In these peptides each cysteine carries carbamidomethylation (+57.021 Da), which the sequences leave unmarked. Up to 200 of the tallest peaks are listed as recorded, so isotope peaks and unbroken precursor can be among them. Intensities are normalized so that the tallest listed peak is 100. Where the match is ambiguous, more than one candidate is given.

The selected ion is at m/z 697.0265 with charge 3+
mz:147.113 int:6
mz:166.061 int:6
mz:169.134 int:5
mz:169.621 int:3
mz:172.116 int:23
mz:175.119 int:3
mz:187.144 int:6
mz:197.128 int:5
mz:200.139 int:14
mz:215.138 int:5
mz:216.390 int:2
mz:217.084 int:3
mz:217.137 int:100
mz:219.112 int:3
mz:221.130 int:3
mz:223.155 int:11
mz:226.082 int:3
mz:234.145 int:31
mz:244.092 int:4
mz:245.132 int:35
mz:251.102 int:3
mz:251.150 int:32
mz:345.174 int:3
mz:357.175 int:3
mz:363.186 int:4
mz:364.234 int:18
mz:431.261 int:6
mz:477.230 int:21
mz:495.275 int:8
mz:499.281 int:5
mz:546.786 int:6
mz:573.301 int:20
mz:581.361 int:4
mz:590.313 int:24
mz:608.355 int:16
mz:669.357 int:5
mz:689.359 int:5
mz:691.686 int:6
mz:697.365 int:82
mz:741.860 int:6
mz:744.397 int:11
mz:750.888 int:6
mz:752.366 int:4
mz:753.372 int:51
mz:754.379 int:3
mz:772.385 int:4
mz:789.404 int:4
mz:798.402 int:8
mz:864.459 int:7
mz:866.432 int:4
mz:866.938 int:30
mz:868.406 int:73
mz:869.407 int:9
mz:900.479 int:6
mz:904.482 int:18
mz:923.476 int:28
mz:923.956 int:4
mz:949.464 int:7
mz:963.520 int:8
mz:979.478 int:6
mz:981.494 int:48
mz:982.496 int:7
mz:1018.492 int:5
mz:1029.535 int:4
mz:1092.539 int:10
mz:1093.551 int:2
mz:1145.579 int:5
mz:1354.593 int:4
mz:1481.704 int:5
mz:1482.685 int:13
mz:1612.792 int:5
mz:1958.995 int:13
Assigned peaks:
ion	m/z
y1 +K	147.113
y2 +S	234.145
y3 +E	363.186
y4 +N	477.230
y5 +L	590.313
y6 +Y	753.372
y7 +D	868.406
y8 +L	981.494
y12	1481.704
y14^2+ +HL	866.432
b2 +MI	245.132
b4 +LH	495.275
b5 +L	608.355
y3-H2O	345.174
b12-NH3^2+	741.860
b13-NH3^2+	798.402
a2	217.137
internal ES	217.084
internal LH-CO	223.155
internal NE-H2O	226.082
internal NE	244.092
internal LH	251.150
internal QLD	357.175
internal ILH	364.234
y6 isotope	754.379
y7 isotope	869.407
y8 isotope	982.496
Top candidate: MILHLKDEQLDYLNESK (secure, 99%)
PTMs: none
Calculated mass: 2088.0561 Da
Mass error: +0.7 ppm
Bond coverage: 12 of 16
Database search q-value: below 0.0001
Species: Sordaria macrospora
Observed mass: 2088.058 Da
Order not shown by the fragments: M1-I2, K6-Q9

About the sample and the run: The sample comes from Sordaria macrospora. Digestion enzyme: trypsin.